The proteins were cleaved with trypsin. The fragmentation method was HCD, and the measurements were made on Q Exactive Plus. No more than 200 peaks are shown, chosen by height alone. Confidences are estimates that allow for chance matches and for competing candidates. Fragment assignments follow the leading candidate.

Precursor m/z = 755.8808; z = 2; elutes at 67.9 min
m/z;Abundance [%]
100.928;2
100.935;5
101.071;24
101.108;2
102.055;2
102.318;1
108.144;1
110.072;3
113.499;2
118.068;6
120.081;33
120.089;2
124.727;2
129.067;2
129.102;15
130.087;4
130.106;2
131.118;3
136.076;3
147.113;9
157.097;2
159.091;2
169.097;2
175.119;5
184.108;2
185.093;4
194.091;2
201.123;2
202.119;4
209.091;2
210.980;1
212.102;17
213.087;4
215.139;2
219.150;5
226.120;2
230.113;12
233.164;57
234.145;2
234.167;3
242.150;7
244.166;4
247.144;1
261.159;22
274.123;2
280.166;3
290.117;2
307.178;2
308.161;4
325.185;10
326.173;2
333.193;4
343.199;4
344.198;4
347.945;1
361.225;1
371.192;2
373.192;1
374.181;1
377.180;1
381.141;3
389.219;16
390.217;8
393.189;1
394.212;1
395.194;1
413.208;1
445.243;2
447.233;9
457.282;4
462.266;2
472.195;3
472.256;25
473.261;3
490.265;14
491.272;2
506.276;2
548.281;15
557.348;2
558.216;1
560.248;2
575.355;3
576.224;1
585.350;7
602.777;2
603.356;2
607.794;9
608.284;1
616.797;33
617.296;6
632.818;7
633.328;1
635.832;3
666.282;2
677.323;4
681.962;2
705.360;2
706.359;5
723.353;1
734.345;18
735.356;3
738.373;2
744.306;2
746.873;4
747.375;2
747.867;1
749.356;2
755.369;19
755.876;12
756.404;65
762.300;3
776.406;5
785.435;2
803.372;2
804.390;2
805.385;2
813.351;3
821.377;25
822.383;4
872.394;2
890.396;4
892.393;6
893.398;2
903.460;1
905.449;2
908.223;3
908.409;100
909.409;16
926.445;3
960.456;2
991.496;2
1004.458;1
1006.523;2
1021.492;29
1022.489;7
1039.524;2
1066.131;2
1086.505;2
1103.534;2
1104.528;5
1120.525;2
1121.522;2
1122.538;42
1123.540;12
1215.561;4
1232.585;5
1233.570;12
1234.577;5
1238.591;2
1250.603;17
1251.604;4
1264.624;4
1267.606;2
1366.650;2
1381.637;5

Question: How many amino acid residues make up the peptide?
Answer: The peptide is 14 residues long.

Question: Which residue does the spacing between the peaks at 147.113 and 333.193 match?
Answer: Spacing 186.080 -> tryptophan (W), residue mass 186.079.

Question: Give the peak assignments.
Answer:
y1 +K 147.113
y2 +W 333.193
y3 +G 390.217
y4 +G 447.233
y5 +T 548.281
y6 +E 677.323
y7 +G 734.345
y8 +S 821.377
y9 +S 908.409
y10 +I 1021.492
y11 +T 1122.538
y12 +Q 1250.603
b2 +FI 261.159
b3 +Q 389.219
b4 +T 490.265
y1-H2O 129.102
y1-NH3 130.087
y8-H2O 803.372
y9-H2O 890.396
y10-NH3 1004.458
y12-H2O 1232.585
y12-NH3 1233.570
y12-H2O++ 616.797
b4-H2O 472.256
b11-H2O 1103.534
b11-NH3 1104.528
a2 233.164
a3 361.225
a4 462.266
p-H2O++ 746.873
p++ 755.876
int(IS) 201.123
int(QT-CO) 202.119
int(QT-H2O) 212.102
int(TI) 215.139
int(QT) 230.113
int(IQ) 242.150
int(IQT-H2O) 325.185
int(IQT) 343.199
imm(Q) 101.071
imm(K) 101.108
imm(E) 102.055
imm(F) 120.081
imm(W) 159.091
y1-H2O iso1 130.106
a2 iso1 234.167
b4-H2O iso1 473.261
b4 iso1 491.272
y12-H2O++ iso1 617.296
p-H2O++ iso1 747.375
y8 iso1 822.383
y9 iso1 909.409
y10 iso1 1022.489
y11 iso1 1123.540
y12-NH3 iso1 1234.577
y12 iso1 1251.604

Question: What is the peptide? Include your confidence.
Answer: FIQTISSGETGGWK (99%)

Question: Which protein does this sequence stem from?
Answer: dynamin GTPase (AXG93_1838s1110, A0A176WGT2), residues 351 to 364.

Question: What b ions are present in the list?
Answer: b2, b3 and b4.